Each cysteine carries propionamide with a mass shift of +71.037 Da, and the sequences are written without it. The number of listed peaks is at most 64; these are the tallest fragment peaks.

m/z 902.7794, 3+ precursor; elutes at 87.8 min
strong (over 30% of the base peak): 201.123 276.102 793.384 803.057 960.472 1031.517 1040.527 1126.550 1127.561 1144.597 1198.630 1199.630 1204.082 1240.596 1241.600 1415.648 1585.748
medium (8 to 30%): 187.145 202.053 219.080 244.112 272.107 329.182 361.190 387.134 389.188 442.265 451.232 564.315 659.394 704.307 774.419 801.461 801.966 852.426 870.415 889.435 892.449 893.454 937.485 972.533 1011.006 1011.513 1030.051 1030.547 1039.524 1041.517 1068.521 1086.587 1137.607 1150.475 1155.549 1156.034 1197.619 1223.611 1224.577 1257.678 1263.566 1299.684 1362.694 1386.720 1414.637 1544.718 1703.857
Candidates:
- TVVPCDFGLSTEEILAADDKELNR 99%
Modified residues: only the fixed ones
Calculated monoisotopic mass: 2705.3218 Da
Precursor error: -2.0 ppm
Bond coverage: 15 of 23
Source protein: Protein KRI1 homolog (KRI1, Q8N9T8)
Protein positions: 527-550
Taxon: Homo sapiens
Observed mass: 2705.316 Da
Assigned peaks: b2 at 201.123 | y21 2+ at 1204.082 | y9 at 1031.517 | y10-NH3 at 1127.561 | y21 3+ at 803.057 | y10 at 1144.597 | y8 at 960.472 | y20 2+ at 1155.549 | internal PCD at 387.134 | y19 2+ at 1068.521 | y15 at 1703.857 | y7 at 889.435 | y18 2+ iso1 at 1011.513 | y6 at 774.419 | y5 at 659.394 | y18 2+ at 1011.006 | y17 2+ at 937.485 | internal PCDFGL at 704.307 | y15 2+ at 852.426 | y11 at 1257.678 | y12 at 1386.720 | b14-H2O at 1544.718

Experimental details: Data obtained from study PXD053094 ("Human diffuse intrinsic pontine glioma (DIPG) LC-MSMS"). Biological source: Homo sapiens. Sample details: material: anti-Flag immunoprecipitate from whole-cell lysate; extract: Flag affinity pull-down, SDS-PAGE gel bands. The proteins had been digested by trypsin. Precursors were fragmented using HCD; instrument: Q Exactive HF.